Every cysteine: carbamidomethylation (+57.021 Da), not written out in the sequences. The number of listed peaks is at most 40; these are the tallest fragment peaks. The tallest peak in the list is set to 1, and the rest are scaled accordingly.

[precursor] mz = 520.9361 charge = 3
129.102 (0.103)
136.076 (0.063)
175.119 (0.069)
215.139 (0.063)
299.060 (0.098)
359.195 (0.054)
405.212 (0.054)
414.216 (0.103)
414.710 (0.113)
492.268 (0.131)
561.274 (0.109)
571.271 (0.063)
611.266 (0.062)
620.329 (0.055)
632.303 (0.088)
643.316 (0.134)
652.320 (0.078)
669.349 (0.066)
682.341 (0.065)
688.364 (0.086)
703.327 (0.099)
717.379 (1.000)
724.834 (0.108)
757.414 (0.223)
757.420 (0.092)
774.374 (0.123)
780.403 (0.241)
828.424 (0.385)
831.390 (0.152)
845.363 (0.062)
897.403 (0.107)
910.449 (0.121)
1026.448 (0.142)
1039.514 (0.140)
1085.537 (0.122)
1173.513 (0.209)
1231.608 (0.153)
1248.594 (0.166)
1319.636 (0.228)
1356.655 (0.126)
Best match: [Gln->pyro-Glu]-QTVQYIQPQHHAK
ID confidence: fairly confident
Formula: C70H105N21O20
Bonds covered: 3 of 12
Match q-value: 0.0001
Organism: Chlamydomonas reinhardtii
Measured neutral mass: 1559.786 Da
Order not shown by the fragments: Q1-Q7, H10-K13
Matched peaks: 129.102 y1-H2O, 136.076 immonium Y, 359.195 y6 2+, 405.212 int. QYI, 414.710 y7-NH3 2+, 492.268 y4, 571.271 int. PQHHA, 620.329 y5, 717.379 y6, 828.424 y7-NH3

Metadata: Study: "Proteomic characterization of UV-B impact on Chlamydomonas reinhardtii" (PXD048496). The sample was obtained from Chlamydomonas reinhardtii. Sample details: material: cells, membrane-enriched pellet; treatment: control (UV-B blocked); time: 16 h; medium: High Salt Medium. Proteolysis: trypsin. The peptides were measured on Q Exactive HF.